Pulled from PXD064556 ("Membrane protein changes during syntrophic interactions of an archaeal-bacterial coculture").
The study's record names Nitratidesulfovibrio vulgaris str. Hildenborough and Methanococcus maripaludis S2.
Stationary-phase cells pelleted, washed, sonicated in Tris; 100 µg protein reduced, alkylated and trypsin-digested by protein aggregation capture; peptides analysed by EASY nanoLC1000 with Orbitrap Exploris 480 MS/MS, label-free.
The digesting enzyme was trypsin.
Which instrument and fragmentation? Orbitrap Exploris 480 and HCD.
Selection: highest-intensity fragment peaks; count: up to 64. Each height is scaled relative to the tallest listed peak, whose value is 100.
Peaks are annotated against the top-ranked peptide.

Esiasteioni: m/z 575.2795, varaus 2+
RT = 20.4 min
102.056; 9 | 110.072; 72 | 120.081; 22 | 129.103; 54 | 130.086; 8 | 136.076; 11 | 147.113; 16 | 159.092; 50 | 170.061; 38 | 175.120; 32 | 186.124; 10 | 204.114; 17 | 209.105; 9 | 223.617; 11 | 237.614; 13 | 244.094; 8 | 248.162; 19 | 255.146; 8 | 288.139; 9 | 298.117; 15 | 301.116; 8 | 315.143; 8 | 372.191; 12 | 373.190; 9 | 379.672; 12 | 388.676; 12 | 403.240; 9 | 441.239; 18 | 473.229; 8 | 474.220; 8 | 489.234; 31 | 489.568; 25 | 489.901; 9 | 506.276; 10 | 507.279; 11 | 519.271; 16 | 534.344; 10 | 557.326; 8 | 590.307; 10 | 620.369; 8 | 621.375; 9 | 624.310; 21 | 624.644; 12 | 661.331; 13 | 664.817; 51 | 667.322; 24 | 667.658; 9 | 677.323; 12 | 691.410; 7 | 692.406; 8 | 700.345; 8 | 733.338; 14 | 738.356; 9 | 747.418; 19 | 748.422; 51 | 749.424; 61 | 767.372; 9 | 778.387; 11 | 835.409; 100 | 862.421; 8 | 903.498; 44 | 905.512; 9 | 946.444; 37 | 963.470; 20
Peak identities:
175.120	y1 +R
519.271	y4 +GWT
590.307	y5 +A
778.387	y7 +TS
835.409	y8 +G
963.470	y9 +Q
315.143	b2 +WQ
946.444	y9-NH3
473.229	y9-H2O++
298.117	b2-NH3
159.092	immonium W
Potential peptides: {"WQGTSAGWTR": 0.99}
PTMs: none; Monoisotopic mass: 1148.5363 Da; Precursor error: +7.1 ppm; Intensity explained: 25%; Bonds covered: 6 of 9; Source protein: HAD-superfamily hydrolase, subfamily IA, variant 3 (DVU_1093, Q72D37); Protein positions: 32-41; Observed mass: 1148.544 Da